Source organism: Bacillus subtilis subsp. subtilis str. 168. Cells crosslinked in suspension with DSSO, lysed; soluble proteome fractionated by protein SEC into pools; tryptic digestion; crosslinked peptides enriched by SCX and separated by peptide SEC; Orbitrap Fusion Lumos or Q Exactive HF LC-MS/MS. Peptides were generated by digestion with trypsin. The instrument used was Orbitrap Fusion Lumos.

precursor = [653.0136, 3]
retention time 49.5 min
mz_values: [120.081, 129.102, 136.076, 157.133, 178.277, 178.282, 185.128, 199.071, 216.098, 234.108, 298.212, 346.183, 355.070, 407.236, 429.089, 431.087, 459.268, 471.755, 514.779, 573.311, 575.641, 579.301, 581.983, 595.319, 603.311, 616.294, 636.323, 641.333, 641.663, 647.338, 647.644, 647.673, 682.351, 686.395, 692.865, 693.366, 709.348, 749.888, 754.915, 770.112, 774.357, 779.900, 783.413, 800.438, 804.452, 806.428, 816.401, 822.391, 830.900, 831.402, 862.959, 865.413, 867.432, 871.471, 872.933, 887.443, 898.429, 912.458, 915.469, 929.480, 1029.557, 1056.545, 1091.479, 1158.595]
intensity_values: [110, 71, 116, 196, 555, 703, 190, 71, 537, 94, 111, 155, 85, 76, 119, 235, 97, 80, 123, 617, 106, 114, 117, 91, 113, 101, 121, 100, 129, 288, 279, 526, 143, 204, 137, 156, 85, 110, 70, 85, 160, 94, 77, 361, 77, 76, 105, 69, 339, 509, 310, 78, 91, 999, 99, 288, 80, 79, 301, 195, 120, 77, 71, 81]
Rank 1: TNPFRAEVLENLNLNGR
Certainty: near certain, 99%
Competing matches: none
PTMs: none; Matched intensity: 48%; Bonds covered: 9 of 16; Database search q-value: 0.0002; Source protein: Sulfite reductase [NADPH] flavoprotein alpha-component (cysJ, O32214); Taxon: Bacillus subtilis; Residues whose order the peaks leave open: T1-N2, P3-E7, N15-R17
Peak labels: 120.081 is immonium F, 199.071 is b2-17, 216.098 is b2, 346.183 is y3, 459.268 is y4, 514.779 is b9(2+), 573.311 is y5, 579.301 is b10(2+), 636.323 is b11(2+), 647.338 is precursor-17(3+), 647.673 is precursor-17(3+) isotope, 686.395 is y6, 692.865 is b12(2+), 693.366 is b12(2+) isotope, 749.888 is b13(2+), 783.413 is y7-17, 800.438 is y7, 806.428 is b14(2+), 816.401 is b7, 862.959 is y15-17(2+), 871.471 is y15(2+), 912.458 is y8-17, 915.469 is b8, 929.480 is y8